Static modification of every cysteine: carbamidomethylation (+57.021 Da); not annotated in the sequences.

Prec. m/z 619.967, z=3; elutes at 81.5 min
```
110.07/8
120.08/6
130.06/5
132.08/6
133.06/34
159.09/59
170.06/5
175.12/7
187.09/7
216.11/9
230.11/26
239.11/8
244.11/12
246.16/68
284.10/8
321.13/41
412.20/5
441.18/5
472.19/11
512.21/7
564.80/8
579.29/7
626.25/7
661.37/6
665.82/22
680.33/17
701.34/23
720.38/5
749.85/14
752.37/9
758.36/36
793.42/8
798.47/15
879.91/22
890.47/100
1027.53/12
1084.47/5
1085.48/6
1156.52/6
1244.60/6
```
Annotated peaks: 110.07 immonium H | 120.08 immonium F | 159.09 immonium W | 175.12 y1 | 216.11 internal GW-CO | 239.11 internal TH | 244.11 internal GW | 246.16 y2 | 564.80 y10(2+) | 579.29 y5 | 665.82 y12(2+) | 680.33 y6 | 701.34 y13(2+) | 749.85 y14-NH3(2+) | 758.36 y14(2+) | 793.42 y7 | 879.91 y16(2+) | 890.47 y8 | 1027.53 y9
Plausible peptides:
* VGWNASDTHPLTFADAR - secure
Mods: none
Elemental formula: C82H120N24O26
Monoisotopic mass: 1856.8806 Da
Intensity explained: 66%
Cleavages seen: 12 of 16
Source protein: Possible acyl-CoA dehydrogenase FadE19 (MMGC) (fadE19, I6Y0W5)
Residues: 216-232
Observed mass: 1856.879 Da
Residues the ladder does not order: G2-W3, S6-D7, F13-D15

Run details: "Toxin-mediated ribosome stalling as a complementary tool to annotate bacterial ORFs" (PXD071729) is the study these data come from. Organism of origin: Mycobacterium tuberculosis H37Rv. Peptides were produced with trypsin as the protease. Recorded on Orbitrap Eclipse.